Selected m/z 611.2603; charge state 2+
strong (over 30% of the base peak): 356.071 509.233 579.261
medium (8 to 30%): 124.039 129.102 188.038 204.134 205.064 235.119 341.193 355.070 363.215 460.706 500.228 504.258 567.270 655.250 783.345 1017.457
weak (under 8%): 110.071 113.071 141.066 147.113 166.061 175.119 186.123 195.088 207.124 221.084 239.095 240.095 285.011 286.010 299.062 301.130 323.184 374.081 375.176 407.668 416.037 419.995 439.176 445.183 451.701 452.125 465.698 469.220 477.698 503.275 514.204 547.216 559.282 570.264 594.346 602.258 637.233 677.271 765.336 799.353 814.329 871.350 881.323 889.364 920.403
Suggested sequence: GM[Oxidation]PHKC[Trioxidation]YHGK
ID confidence: good, 90%
Mods: oxidation on M2 and trioxidation on C6; Elemental formula: C50H76N16O16S2; Calculated mass: 1220.5067 Da; Error: -0.5 ppm; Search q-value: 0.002; Species: Homo sapiens; Measured neutral mass: 1220.506 Da; Residues whose order the peaks leave open: G1-M2
Ion assignments:
| m/z | ion |
|---|---|
| 509.233 | y8^2 |
| 579.261 | p-CH4SO^2 |
| 204.134 | y2 |
| 341.193 | y3 |
| 1017.457 | y8 |
| 655.250 | y5 |
| 783.345 | y6 |
| 504.258 | y4 |
| 460.706 | y7^2 |
| 235.119 | internal PH |
| 205.064 | b2 |
| 129.102 | y1-H2O |
| 567.270 | b5 |
| 363.215 | internal PHK |
| 920.403 | y7 |
| 814.329 | internal PHKC[Trioxidation]YH |
| 207.124 | internal PH-CO |
| 602.258 | p-H2O^2 |
| 503.275 | b5-CH4SO |
| 110.071 | immonium H |
| 677.271 | internal PHKC[Trioxidation]Y |
| 439.176 | b4 |
| 301.130 | internal YH |
| 147.113 | y1 |
| 881.323 | b7 |
| 186.123 | y2-H2O |
| 514.204 | internal PHKC[Trioxidation] |
| 375.176 | b4-CH4SO |
| 323.184 | y3-H2O |
| 195.088 | internal HG |
| 452.125 | internal C[Trioxidation]YH |
| 141.066 | b2-CH4SO |

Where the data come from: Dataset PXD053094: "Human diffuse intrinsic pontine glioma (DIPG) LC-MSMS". Source species: Homo sapiens. Sample conditions: material: anti-Flag immunoprecipitate from whole-cell lysate; extract: Flag affinity pull-down, SDS-PAGE gel bands. Enzymatic digestion was performed using trypsin. The mass spectrometer used was Q Exactive HF, with HCD as the fragmentation method.